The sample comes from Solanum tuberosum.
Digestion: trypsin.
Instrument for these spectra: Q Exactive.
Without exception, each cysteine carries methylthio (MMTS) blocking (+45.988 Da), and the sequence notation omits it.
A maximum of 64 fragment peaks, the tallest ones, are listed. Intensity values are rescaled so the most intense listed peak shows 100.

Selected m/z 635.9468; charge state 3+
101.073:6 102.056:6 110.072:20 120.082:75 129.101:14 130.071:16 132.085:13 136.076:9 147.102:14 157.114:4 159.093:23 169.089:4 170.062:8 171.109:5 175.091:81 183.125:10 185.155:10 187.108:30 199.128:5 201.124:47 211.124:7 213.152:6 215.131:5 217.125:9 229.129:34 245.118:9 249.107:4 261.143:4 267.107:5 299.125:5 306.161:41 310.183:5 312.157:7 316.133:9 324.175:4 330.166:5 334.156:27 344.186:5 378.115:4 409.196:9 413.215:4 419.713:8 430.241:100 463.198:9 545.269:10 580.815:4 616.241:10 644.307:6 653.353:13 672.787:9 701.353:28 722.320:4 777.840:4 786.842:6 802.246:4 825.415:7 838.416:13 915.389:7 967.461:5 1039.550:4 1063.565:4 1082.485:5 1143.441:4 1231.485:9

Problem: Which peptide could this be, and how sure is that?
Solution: FWEVICDEHGVDPTGR
Probability: 0.99

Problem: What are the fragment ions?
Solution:
m/z 430.241: y4
m/z 545.269: y5
m/z 701.353: y7
m/z 838.416: y8
m/z 419.713: y8++
m/z 967.461: y9
m/z 1082.485: y10
m/z 1231.485: y11
m/z 616.241: y11++
m/z 672.787: y12++
m/z 722.320: y13++
m/z 786.842: y14++
m/z 334.156: b2
m/z 463.198: b3
m/z 413.215: y4-NH3
m/z 777.840: y14-H2O++
m/z 306.161: a2
m/z 267.107: internal EH
m/z 312.157: internal VDP
m/z 378.115: internal ICD
m/z 102.056: imm(E)
m/z 110.072: imm(H)
m/z 120.082: imm(F)
m/z 159.093: imm(W)

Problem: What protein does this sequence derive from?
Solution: Tubulin beta-1 chain (TUBB1, P46263), residues 20 to 35; the same sequence is also encoded elsewhere (other genes: 3).

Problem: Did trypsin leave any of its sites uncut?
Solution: Missed sites: 0.

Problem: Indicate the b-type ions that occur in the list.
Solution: b2 and b3.

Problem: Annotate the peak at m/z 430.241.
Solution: For m/z 430.241, the assignment is y4: the last 4 residues (PTGR), charge 1+.